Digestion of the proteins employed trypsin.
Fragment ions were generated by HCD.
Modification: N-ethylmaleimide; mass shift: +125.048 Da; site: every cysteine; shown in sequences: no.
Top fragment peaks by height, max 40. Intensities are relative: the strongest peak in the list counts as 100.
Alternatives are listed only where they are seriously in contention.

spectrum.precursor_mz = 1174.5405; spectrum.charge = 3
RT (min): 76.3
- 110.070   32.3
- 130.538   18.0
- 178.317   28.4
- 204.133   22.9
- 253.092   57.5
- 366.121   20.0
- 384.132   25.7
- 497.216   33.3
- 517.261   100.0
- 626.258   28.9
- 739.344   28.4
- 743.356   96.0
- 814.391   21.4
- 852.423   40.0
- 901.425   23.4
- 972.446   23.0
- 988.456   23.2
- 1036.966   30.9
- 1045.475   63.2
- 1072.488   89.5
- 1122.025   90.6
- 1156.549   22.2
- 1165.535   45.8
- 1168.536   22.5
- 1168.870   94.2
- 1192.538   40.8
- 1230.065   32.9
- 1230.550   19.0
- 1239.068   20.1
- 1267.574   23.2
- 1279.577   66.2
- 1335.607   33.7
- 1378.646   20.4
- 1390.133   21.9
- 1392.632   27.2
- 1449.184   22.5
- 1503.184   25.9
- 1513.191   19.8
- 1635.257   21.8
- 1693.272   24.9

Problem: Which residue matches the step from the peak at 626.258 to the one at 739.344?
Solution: The two peaks differ by 113.086; this matches leucine or isoleucine (L/I), residue mass 113.084.

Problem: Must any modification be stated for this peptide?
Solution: No.

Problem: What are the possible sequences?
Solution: HDMIEILGPRPYGDAYDEAVSFGSSAPEPTDGK (99%)

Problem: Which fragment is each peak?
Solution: 110.070 immonium H, 204.133 y2, 253.092 b2, 366.121 b3-18, 384.132 b3, 497.216 b4, 517.261 y5, 626.258 b5, 739.344 b6, 743.356 y7, 814.391 y8, 852.423 b7, 901.425 y9, 972.446 b17(2+), 988.456 y10, 1036.966 b18(2+), 1045.475 y11, 1072.488 b19(2+), 1122.025 b20(2+), 1165.535 b21(2+), 1168.536 p-18(3+), 1168.870 p-17(3+), 1192.538 y12, 1230.065 b22-18(2+), 1230.550 b22-17(2+), 1239.068 b22(2+), 1267.574 b23(2+), 1279.577 y13, 1335.607 y26(2+), 1378.646 y14, 1390.133 b26(2+), 1503.184 b28(2+), 1513.191 y29(2+), 1635.257 y31(2+)

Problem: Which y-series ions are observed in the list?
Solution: y2, y5, y7, y8, y9, y10, y11, y12, y13, y14, y26, y29 and y31.